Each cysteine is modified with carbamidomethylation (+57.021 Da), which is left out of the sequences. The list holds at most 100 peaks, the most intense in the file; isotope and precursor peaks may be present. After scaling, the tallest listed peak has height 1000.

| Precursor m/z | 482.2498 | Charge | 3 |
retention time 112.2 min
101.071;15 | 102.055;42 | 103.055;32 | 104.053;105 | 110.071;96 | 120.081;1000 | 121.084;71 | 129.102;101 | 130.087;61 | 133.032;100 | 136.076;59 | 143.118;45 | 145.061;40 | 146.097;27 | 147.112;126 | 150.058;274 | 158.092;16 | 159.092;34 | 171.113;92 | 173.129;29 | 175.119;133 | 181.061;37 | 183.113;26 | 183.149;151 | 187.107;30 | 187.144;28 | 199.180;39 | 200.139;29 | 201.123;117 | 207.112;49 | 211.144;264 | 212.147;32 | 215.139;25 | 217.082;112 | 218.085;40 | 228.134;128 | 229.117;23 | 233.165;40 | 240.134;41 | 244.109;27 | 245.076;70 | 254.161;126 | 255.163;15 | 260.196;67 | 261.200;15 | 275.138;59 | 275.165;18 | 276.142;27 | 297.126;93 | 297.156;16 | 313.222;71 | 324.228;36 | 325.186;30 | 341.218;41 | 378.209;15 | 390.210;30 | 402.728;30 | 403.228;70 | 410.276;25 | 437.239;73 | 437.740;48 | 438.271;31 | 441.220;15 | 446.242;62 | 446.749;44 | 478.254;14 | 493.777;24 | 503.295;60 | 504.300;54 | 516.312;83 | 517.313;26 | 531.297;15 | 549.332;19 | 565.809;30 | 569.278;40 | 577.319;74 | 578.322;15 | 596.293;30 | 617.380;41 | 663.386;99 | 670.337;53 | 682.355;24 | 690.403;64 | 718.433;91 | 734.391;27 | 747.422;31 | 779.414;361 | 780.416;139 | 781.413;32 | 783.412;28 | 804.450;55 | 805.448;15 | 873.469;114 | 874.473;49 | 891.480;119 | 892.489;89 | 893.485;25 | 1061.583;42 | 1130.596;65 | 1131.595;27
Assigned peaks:
- 150.058: y1
- 297.126: y2
- 596.293: y12++
- 254.161: b2
- 478.254: b4
- 577.319: b5
- 690.403: b6
- 747.422: b7
- 804.450: b8
- 402.728: b8++
- 891.480: b9
- 446.242: b9++
- 1061.583: b11
- 531.297: b11++
- 187.107: b3-H2O++
- 873.469: b9-H2O
- 437.239: b9-H2O++
- 493.777: b10-H2O++
- 1130.596: b12-H2O
- 565.809: b12-H2O++
- 228.134: int IGG
- 104.053: Imm-M
- 110.071: Imm-H
- 120.081: Imm-F
- 121.084: Imm-F isotope
- 255.163: b2 isotope
- 437.740: b9-H2O++ isotope
- 578.322: b5 isotope
- 805.448: b8 isotope
- 874.473: b9-H2O isotope
- 892.489: b9 isotope
- 893.485: b9 2nd isotope
- 1131.595: b12-H2O isotope
Peptide call: RPHSVIGGSLGSFM
Confidence: 0.99
PTMs: none | Calculated monoisotopic mass: 1443.7293 Da | Matched intensity: 44% | Bonds covered: 10 of 13 | From protein: Cyclin-dependent kinase 17 (Cdk17, Q8K0D0) | Taxon: Mus musculus

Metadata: Sampled organism(s): Mus musculus. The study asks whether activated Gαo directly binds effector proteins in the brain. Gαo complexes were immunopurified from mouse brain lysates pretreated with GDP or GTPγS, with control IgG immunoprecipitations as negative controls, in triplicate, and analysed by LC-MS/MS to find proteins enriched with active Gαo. Conditions of this sample: material: whole brain lysate immunoprecipitate; treatment: anti-Gαo IP, GDP; dose: 100 µM nucleotide; extract: gel plug in-gel tryptic digest. enzyme=trypsin. Note that the instrument was Q Exactive Plus.